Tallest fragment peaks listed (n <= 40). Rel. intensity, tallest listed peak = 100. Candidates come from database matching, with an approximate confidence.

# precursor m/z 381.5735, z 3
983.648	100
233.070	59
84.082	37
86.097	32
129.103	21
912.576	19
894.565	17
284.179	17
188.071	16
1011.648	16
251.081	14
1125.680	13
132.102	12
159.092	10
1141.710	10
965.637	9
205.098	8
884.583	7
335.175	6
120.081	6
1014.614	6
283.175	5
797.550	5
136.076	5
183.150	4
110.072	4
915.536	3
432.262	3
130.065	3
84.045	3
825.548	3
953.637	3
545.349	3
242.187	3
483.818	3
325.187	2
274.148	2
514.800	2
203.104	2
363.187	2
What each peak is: immonium Q-NH3 at 84.045 | immonium K-NH3 at 84.082 | immonium L/I at 86.097 | immonium W at 159.092 | y1 at 205.098 | b3-NH3 at 325.187 | y3 at 432.262 | y4 at 545.349 | y8 at 1014.614
Rank 1: KVNQKIKVW
ID confidence: 0.90
PTMs: none | Chemical formula: C54H91N15O12 | Theoretical neutral mass: 1141.6972 Da | Bonds covered: 4 of 8 | Protein's organism: Homo sapiens | Neutral mass: 1141.699 Da

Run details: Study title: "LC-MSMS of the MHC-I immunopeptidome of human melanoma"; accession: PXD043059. In terms of species, the sample is from Homo sapiens. The sample: extract: MHC class I immunoprecipitated peptides. The peptides under study were measured in the absence of a protease digestion step. The instrument used was orbitrap.